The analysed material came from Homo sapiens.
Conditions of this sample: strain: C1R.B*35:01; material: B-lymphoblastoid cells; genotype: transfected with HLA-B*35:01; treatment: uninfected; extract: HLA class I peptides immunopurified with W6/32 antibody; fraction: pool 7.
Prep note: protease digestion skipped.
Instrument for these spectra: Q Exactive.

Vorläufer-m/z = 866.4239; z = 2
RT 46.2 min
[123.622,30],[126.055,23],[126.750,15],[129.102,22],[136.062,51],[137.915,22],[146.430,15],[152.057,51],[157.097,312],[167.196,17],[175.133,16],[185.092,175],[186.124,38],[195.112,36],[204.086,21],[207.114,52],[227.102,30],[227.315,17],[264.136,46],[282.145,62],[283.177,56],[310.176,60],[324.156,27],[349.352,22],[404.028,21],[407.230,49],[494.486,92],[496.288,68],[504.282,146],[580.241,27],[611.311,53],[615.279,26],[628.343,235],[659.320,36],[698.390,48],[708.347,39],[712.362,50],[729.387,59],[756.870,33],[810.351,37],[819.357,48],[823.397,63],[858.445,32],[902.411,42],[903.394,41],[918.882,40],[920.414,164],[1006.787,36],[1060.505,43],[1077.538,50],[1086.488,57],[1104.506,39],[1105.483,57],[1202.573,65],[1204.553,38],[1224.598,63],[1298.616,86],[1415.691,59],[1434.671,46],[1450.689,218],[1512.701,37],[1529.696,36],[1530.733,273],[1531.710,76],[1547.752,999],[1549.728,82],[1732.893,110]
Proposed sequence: SPPPEFSFNTPGKNVN (strong)
Precursor mass error: +4.0 ppm; Intensity explained: 58%; Bonds covered: 6 of 15; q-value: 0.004; Source protein: Zinc transporter 6 (SLC30A6, Q6NXT4); Position in protein: 382-397; Organism: Homo sapiens; Measured neutral mass: 1730.833 Da; Residues whose order the peaks leave open: S1-P2, P4-E5, S7-N9, P11-N16
Peak labels: 157.097: a2; 185.092: b2; 186.124: internal GK; 195.112: internal PP; 227.102: internal PE; 264.136: b3-18; 282.145: b3; 283.177: internal PGK; 324.156: internal PPE; 496.288: internal PGKNV; 611.311: y6-17; 628.343: y6; 712.362: y7-17; 729.387: y7; 1060.505: y10-17; 1077.538: y10; 1086.488: b10-18; 1104.506: b10; 1224.598: y11; 1450.689: y13; 1530.733: y14-17; 1547.752: y14